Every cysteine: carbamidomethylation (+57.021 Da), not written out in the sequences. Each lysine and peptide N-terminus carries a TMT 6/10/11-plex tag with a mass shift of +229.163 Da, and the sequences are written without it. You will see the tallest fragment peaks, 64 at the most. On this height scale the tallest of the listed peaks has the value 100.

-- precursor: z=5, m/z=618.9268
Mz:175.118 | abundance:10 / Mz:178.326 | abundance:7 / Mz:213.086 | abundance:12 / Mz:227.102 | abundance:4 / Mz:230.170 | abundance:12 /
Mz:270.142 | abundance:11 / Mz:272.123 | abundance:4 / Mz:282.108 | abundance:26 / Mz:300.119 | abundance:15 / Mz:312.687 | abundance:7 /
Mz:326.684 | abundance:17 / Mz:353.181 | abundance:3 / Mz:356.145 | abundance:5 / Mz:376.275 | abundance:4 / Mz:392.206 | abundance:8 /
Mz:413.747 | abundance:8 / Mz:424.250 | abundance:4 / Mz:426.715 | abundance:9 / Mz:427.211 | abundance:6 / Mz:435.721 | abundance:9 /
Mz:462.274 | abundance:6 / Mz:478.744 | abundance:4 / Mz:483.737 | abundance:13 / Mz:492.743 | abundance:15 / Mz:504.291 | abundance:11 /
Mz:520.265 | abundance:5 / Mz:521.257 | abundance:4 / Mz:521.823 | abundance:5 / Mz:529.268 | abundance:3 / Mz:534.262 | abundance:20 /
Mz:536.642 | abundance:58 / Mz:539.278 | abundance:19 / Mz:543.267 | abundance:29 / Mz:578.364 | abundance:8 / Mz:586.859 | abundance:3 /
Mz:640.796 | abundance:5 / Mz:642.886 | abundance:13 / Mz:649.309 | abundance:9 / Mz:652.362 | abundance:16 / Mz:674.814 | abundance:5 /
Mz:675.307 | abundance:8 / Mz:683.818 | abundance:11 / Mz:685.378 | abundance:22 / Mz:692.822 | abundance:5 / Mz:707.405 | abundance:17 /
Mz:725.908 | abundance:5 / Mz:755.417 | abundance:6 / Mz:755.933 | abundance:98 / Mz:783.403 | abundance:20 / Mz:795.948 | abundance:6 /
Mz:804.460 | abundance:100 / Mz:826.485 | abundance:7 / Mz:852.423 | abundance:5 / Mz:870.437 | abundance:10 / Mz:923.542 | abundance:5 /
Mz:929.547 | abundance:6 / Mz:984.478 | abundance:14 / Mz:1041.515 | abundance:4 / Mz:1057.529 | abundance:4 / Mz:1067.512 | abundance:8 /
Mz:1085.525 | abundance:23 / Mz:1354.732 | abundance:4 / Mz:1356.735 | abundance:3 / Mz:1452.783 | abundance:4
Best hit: GHDLMSNTPDSVPPEELKPYHIR (secure, 99%)
Molecular formula: C131[13C]8H218N34[15N]2O41S
Error: -1.1 ppm
Bond coverage: 17 of 22
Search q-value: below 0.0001
Protein: Aspartate--tRNA ligase, mitochondrial (DARS2, Q6PI48)
Protein's organism: Homo sapiens
Order not fixed by the main ion series: G1-H2, P9-D10, P19-I22
Interpreted peaks: y1 = 175.118; y5 = 685.378; y6(2+) = 521.823; y7(2+) = 578.364; y8(2+) = 642.886; y9(2+) = 707.405; y10(2+) = 755.933; y10(3+) = 504.291; y11(2+) = 804.460; y11(3+) = 536.642; b2 = 424.250; b3 = 539.278; b3(2+) = 270.142; b4 = 652.362; b4(2+) = 326.684; b5 = 783.403; b5(2+) = 392.206; b6 = 870.437; b6(2+) = 435.721; b7 = 984.478; b7(2+) = 492.743; b8 = 1085.525; b8(2+) = 543.267; b10(2+) = 649.309; b11(2+) = 692.822; y11-NH3(2+) = 795.948; b6-H2O = 852.423; b6-H2O(2+) = 426.715; b7-H2O(2+) = 483.737; b8-H2O = 1067.512; b8-H2O(2+) = 534.262; b10-NH3(2+) = 640.796; b11-H2O(2+) = 683.818; a8 = 1057.529; internal PD = 213.086; internal PE = 227.102; internal PDS-H2O = 282.108; internal PDS = 300.119; internal PEE = 356.145; internal PEELK = 826.485; internal PPEELK = 923.542; cleaved tag = 230.170

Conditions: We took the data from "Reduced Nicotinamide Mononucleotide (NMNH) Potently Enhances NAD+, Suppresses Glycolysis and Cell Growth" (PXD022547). The biological material was derived from Homo sapiens. Experimental condition: material: cultured cells. The proteins underwent trypsin digestion. How were the spectra acquired? On Orbitrap Fusion Lumos, using HCD.